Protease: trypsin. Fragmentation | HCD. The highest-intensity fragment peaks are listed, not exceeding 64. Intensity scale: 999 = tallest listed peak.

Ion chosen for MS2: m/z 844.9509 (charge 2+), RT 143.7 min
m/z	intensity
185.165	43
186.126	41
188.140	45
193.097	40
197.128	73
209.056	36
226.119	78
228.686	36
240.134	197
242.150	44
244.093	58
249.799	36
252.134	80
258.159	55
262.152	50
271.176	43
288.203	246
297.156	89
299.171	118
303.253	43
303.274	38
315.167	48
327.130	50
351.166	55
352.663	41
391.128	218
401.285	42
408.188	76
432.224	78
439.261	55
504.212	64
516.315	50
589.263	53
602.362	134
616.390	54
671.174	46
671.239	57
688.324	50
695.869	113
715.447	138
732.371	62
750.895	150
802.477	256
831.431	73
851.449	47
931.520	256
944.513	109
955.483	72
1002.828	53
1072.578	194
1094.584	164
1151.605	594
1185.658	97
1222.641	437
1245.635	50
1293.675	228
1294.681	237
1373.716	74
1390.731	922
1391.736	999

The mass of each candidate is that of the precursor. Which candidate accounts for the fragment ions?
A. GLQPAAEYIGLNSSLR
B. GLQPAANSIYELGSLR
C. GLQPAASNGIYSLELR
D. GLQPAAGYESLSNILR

D fits best.

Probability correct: 99%
Matched peaks:
QP internal: 226.119
PAA internal: 240.134
LQ internal: 242.150
a3: 271.176
y2: 288.203
QPA internal: 297.156
b3: 299.171
LSN internal: 315.167
y3: 401.285
PAAGYE internal: 589.263
y5: 602.362
y13^2: 695.869
y6: 715.447
y14-H2O^2: 750.895
y7: 802.477
y8: 931.520
y9: 1094.584
y10: 1151.605
y11: 1222.641
y12: 1293.675
y12+i: 1294.681
y13-NH3: 1373.716
y13: 1390.731
y13+i: 1391.736
Probably mixed in: M(ox)DQLIQLVEATQQR, 2+, precursor 844.94. Ions: b3 391.128, b4 504.212, y7 831.431, y8 944.513, y9 1072.578, y10 1185.658